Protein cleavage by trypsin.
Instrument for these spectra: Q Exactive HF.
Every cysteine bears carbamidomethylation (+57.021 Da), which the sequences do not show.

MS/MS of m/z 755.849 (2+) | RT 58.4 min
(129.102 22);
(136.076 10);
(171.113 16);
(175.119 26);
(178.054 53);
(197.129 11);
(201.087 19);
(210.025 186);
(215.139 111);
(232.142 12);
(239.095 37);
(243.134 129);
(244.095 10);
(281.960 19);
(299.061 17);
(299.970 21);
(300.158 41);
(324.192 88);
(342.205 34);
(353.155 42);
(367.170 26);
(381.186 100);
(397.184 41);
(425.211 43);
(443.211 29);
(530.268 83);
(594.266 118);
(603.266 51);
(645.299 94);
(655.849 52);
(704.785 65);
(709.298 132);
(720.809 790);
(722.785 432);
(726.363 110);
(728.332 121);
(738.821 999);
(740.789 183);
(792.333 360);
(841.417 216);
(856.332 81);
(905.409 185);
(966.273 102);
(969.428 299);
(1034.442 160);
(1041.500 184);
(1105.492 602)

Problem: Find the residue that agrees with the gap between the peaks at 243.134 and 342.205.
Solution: The match is valine (V): gap 99.071, residue mass 99.068.

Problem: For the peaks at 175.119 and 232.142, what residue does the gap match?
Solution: The distance between the peaks is 57.023, which fits the residue mass of glycine (G), 57.021.

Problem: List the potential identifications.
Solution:
1. ELVAEIM(ox)DGSAM(ox)GR (confidence 0.99)

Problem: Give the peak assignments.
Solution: 175.12 y1, 215.14 a2, 232.14 y2, 243.13 b2, 324.19 b3-H2O, 342.21 b3, 530.27 y6-CH4SO, 594.27 y6, 645.30 y7-CH4SO, 709.30 y7, 792.33 y8-CH4SO, 856.33 y8, 969.43 y9, 1105.49 y11-CH4SO